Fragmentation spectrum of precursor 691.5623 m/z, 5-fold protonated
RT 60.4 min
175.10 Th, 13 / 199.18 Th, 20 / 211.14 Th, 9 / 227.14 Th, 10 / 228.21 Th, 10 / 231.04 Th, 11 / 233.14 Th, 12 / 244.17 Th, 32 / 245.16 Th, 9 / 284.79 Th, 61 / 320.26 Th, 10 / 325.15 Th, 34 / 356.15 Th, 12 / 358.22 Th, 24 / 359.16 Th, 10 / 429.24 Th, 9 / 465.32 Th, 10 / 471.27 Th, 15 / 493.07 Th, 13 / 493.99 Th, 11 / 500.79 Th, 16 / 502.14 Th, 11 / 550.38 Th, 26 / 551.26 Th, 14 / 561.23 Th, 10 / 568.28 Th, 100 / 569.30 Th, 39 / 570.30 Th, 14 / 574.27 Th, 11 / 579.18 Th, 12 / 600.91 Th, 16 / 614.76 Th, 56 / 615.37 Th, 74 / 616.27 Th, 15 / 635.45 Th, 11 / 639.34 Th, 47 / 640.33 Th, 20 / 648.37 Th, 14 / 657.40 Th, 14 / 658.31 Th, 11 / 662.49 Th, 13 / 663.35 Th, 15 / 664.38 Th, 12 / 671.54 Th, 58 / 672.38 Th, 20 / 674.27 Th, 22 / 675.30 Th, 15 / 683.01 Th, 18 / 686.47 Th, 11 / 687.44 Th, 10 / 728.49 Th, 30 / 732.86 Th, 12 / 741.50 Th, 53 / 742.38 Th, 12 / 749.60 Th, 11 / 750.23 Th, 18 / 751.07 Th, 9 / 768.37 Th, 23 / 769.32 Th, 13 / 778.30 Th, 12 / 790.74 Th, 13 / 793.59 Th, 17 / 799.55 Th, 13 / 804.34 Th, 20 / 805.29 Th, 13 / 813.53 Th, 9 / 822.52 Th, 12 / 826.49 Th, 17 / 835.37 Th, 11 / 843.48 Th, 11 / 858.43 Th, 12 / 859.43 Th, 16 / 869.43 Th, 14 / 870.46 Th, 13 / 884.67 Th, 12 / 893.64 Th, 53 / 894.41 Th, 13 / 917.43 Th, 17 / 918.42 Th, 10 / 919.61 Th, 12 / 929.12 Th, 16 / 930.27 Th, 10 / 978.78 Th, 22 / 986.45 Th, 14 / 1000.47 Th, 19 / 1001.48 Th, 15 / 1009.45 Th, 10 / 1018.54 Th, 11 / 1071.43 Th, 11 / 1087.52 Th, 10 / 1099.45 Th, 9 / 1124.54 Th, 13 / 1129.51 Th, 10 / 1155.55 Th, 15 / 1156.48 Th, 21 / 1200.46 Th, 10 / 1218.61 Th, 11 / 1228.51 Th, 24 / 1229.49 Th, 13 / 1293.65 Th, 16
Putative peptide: IWHHTFYNELR[Deamidated]VAPEEHPTLLTEAPLNPK
Match confidence: 60%
Next best: IWHHTFYNELRVAPEEHPTLLTEAPLNPK via the M+1 peak, 25%
Precursor neutral mass: 3452.775 Da
Interpreted peaks, taking the likeliest candidate: 227.14 = y2-NH3, 244.17 = y2, 284.79 = y5^2+, 320.26 = y6^2+, 358.22 = y3, 471.27 = y4, 550.38 = b8^2+ or y5-H2O, 568.28 = y5, 569.30 = y5 iso1, 574.27 = b4, 614.76 = b9^2+, 639.34 = y6, 640.33 = y6 iso1, 671.54 = b10^2+, 768.37 = y7, 769.32 = y7 iso1, 799.55 = b12^2+, 804.34 = b6-H2O, 805.29 = b6-H2O iso1, 869.43 = y8, 893.64 = y16^2+, 929.12 = y17^2+, 978.78 = y18^2+, 1099.45 = b8, 1129.51 = b18^2+, 1228.51 = b9, 1229.49 = b9 iso1, 1293.65 = y12 or b21^2+

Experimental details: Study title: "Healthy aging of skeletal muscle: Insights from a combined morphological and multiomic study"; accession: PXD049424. The material is from Homo sapiens. The sample: material: skeletal muscle biopsy; clinical group: healthy (no neuromuscular disorder); extract: whole tissue protein lysate, tryptic digest. The enzyme used for digestion was trypsin. Fragment spectra were generated by HCD and measured on Orbitrap Fusion Lumos. Fragment masses are of low resolution, good to about 0.5 m/z.